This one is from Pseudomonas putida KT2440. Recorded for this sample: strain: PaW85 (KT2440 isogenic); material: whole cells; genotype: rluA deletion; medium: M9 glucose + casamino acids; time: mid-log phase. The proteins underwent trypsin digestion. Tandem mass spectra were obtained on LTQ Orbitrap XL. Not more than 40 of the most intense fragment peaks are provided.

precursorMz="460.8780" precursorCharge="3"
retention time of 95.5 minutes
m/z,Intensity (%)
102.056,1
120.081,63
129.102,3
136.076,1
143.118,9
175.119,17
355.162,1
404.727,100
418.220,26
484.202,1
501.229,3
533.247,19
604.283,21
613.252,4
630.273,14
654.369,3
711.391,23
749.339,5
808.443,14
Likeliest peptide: KDEQEFADGWR (confident)
Elemental formula: C60H85N17O21 | Explained intensity: 52% | Residues the ladder does not order: K1-Q4, G9-W10
Peaks accounted for: y1 (175.119), y3 (418.220), y4 (533.247), y5 (604.283), b4 (501.229), b5 (630.273), b3-H2O (355.162), b4-NH3 (484.202), b5-NH3 (613.252), imm E (102.056), imm F (120.081)